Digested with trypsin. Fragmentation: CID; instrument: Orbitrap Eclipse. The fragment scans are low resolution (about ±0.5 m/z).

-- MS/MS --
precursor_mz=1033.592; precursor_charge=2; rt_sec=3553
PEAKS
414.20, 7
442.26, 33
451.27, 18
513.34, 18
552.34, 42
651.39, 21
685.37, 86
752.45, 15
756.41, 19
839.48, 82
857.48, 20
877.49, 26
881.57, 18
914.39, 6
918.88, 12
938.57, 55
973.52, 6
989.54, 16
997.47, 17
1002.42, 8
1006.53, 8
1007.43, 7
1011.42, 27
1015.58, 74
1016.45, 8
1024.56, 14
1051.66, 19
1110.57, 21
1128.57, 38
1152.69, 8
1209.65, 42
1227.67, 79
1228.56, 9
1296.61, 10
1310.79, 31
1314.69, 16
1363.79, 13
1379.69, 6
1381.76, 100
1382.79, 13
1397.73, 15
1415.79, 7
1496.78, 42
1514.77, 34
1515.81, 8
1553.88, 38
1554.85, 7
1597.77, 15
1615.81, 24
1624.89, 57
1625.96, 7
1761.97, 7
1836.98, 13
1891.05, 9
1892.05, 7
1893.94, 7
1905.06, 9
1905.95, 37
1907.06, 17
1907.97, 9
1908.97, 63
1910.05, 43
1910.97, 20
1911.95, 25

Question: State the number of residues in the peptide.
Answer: Its length is 15 residues.

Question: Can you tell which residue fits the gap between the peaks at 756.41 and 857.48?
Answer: Gap of 101.07 observed, consistent with residue mass 101.05 for threonine (T).

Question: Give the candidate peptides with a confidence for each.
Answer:
#1 (tmtpro)-HAGDATGTIVSTVTK(tmtpro) (high)

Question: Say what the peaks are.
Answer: 451.27 is y_1 +K(tmtpro), 552.34 is y_2 +T, 651.39 is y_3 +V, 752.45 is y_4 +T, 839.48 is y_5 +S, 938.57 is y_6 +V, 1051.66 is y_7 +I, 1152.69 is y_8 +T, 1209.65 is y_9 +G, 1310.79 is y_10 +T, 1381.76 is y_11 +A, 1496.78 is y_12 +D, 1553.88 is y_13 +G, 1624.89 is y_14 +A, 442.26 is b_1 +(tmtpro)-H, 513.34 is b_2 +A, 685.37 is b_4 +GD, 756.41 is b_5 +A, 857.48 is b_6 +T, 914.39 is b_7 +G, 1015.58 is b_8 +T, 1128.57 is b_9 +I, 1227.67 is b_10 +V, 1314.69 is b_11 +S, 1415.79 is b_12 +T, 1514.77 is b_13 +V, 1615.81 is b_14 +T, 1363.79 is y_11-18, 997.47 is b_8-18, 1110.57 is b_9-18, 1296.61 is b_11-18, 1397.73 is b_12-18, 1597.77 is b_14-18, 414.20 is a_1, 1024.56 is parent-18(2+), 1016.45 is b_8 M+1, 1228.56 is b_10 M+1, 1382.79 is y_11 M+1, 1515.81 is b_13 M+1, 1554.85 is y_13 M+1, 1625.96 is y_14 M+1

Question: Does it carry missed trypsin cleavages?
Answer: No missed cleavages.